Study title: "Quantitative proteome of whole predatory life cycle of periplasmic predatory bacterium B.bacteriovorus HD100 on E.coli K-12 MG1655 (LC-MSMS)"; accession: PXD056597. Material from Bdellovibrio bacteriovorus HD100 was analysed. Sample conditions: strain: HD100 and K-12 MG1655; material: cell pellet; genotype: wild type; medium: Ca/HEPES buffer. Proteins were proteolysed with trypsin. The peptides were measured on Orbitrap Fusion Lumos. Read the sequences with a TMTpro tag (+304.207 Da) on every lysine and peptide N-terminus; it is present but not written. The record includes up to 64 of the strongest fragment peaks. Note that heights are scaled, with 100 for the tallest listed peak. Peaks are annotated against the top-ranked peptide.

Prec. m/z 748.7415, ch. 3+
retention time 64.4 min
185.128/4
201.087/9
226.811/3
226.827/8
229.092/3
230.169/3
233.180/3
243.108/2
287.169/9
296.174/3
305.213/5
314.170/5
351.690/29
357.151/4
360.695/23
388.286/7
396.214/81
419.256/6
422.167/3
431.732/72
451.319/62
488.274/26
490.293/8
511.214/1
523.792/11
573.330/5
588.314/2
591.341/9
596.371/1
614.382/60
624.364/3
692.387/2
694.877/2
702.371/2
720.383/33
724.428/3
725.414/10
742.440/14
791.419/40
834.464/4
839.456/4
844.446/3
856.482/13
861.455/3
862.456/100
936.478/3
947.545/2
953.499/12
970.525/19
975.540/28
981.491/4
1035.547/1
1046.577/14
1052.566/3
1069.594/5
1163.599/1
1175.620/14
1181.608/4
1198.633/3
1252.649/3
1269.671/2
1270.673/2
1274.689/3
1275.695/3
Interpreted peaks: 185.128 = int. AL, 201.087 = int. EA, 229.092 = int. NN, 243.108 = int. NQ, 305.213 = cleaved tag, 314.170 = int. LAE, 357.151 = int. NNQ, 419.256 = b1, 451.319 = y1, 490.293 = b2, 573.330 = b3-H2O, 591.341 = b3, 596.371 = y2-H2O, 614.382 = y2, 692.387 = a4, 702.371 = b4-H2O, 720.383 = b4, 724.428 = y3-H2O, 725.414 = y3-NH3, 742.440 = y3, 791.419 = b5, 834.464 = a6, 839.456 = y4-NH3, 844.446 = b6-H2O, 856.482 = y4, 862.456 = b6, 947.545 = a7, 953.499 = y5-NH3, 970.525 = y5, 975.540 = b7, 1046.577 = b8, 1052.566 = y6-NH3, 1069.594 = y6, 1175.620 = b9, 1181.608 = y7-NH3, 1198.633 = y7, 1252.649 = y8-NH3, 1269.671 = y8, 1270.673 = y8+i, 1274.689 = b10, 1275.695 = b10+i
Proposed sequence: NATEAALAEVNNQYK
Reliability: very high, 99%
Molecular formula: C85[13C]14H160N22[15N]4O32
Cleavages seen: 14 of 14
Protein: Probable lipoprotein (lemA, Q6MNN7)
Protein positions: 29-43
Order not shown by the fragments: none